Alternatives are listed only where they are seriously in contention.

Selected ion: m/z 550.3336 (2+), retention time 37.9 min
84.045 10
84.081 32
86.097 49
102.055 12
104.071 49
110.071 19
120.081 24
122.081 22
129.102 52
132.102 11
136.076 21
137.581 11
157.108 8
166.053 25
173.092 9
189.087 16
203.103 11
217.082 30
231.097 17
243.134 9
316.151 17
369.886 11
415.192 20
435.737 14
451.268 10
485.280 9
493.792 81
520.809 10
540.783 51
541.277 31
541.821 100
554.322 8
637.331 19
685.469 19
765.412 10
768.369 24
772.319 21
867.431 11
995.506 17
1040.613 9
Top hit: REEKRVLGL
Probability: 80%
Measured neutral mass: 1098.653 Da
Marked peaks: 132.102 y1 +L, 685.469 y6, 415.192 b3 +REE, 541.821 precursor-NH3^2+, 84.045 Imm-E-H2O, 84.081 Imm-K-NH3, 86.097 Imm-L/I, 102.055 Imm-E

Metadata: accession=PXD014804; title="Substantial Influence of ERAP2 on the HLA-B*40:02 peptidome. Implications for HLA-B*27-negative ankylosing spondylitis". Sample organism: Homo sapiens. Experimental condition: strain: HMy2.C1R transfected with HLA-B*40:02; material: B lymphoblastoid cells; extract: HLA class I-bound peptides (W6/32 immunoaffinity, acid elution). The peptides went into the measurement without being digested by a protease. Spectra from Q Exactive, fragmentation method HCD.